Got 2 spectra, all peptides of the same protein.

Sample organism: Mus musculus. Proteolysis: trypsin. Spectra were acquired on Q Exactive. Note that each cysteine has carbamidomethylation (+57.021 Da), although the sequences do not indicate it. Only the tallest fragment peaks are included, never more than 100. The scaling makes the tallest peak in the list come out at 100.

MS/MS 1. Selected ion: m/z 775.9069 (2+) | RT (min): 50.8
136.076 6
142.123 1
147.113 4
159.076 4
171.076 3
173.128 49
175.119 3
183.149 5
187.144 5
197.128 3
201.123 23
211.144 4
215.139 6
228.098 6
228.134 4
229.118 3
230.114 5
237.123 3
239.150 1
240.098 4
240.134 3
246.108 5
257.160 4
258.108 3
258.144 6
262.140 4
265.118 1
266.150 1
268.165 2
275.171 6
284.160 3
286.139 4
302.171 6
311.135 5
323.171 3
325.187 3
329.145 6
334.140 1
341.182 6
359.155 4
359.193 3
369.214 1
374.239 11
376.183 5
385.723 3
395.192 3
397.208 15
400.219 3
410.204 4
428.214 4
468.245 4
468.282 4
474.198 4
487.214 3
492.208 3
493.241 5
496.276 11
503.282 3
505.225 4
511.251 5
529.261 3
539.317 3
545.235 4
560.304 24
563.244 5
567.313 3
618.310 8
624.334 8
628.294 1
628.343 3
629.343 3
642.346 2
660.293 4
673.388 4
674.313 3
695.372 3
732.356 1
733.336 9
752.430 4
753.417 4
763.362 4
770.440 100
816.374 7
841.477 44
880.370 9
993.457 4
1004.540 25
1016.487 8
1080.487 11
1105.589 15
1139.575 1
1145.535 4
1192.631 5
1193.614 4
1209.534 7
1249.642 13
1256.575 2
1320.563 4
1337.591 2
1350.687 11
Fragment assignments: 147.11 y1+, 275.17 y2+, 374.24 y3+, 503.28 y4+, 560.30 y5+, 673.39 y6+, 770.44 y7+, 385.72 y7++, 841.48 y8+, 1004.54 y9+, 1105.59 y10+, 1192.63 y11+, 1249.64 y12+, 1350.69 y13+, 201.12 b2+, 302.17 b3+, 359.19 b4+, 257.16 y2-H2O+, 258.14 y2-NH3+, 752.43 y7-H2O+, 753.42 y7-NH3+, 284.16 b3-H2O+, 341.18 b4-H2O+, 428.21 b5-H2O+, 529.26 b6-H2O+, 763.36 b8-H2O+, 173.13 a2+, 159.08 TG internal, 183.15 PI-CO internal, 187.14 IT-CO internal, 197.13 IT-H2O internal, 211.14 PI internal, 215.14 IT internal, 228.10 TGS-H2O internal, 228.13 VQ internal, 229.12 EV internal, 237.12 TY-CO internal, 246.11 TGS internal, 265.12 TY internal, 268.17 PIG internal, 286.14 GEV internal, 397.21 PIGE internal, 496.28 PIGEV internal, 624.33 PIGEVQ internal, 136.08 Y immonium
Peptide matches:
1) SITGSTYAPIGEVQK | 0.99

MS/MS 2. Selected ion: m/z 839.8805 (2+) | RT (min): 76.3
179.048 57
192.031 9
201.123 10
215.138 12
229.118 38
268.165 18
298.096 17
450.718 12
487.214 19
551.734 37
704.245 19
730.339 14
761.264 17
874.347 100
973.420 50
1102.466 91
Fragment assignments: 179.05 y1+, 298.10 b2+, 704.25 b5+, 761.26 b6+, 874.35 b7+, 973.42 b8+, 487.21 b8++, 1102.47 b9+, 551.73 b9++, 201.12 VE-CO internal, 215.14 TI internal, 229.12 VE internal
Peptide matches:
1) CHQYDGLVELATIC | 0.99

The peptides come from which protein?
Sarcoplasmic/endoplasmic reticulum calcium ATPase 2 (Atp2a2, O55143).

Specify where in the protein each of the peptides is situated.
SITGSTYAPIGEVQK (383-397), CHQYDGLVELATIC (404-417).

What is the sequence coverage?
The sequence coverage is 29 of 1044 residues, equal to 3%.